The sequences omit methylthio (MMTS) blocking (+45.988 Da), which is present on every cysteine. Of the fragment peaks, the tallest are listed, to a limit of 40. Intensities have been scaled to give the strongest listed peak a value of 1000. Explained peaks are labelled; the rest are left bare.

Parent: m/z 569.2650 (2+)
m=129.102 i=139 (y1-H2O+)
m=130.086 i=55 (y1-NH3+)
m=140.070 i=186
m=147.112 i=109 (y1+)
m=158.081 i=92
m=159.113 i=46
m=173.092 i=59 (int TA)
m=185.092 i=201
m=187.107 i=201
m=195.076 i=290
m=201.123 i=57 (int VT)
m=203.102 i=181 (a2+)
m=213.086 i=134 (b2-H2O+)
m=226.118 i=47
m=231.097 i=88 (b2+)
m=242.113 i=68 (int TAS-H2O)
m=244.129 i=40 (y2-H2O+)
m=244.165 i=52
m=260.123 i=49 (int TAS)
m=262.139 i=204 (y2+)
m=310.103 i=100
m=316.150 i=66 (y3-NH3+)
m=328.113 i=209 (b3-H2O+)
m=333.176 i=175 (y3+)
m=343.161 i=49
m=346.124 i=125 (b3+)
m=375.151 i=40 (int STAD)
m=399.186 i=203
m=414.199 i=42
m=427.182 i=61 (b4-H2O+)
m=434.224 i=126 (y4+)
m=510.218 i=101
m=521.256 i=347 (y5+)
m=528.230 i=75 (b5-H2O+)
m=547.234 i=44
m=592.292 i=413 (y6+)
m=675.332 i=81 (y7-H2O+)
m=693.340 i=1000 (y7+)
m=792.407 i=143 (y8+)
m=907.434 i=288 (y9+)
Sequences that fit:
#1 ETDVTASTADK | 0.99
Theoretical neutral mass: 1136.5197 Da; Mass error: -3.7 ppm; Share of listed intensity explained: 72%; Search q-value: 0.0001; Taxon: Marchantia polymorpha; Order taken from the database: E1-T2

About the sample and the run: Origin (species): Marchantia polymorpha. Proteins were proteolysed with trypsin. The instrument was Orbitrap Exploris 480, and the fragmentation method was HCD.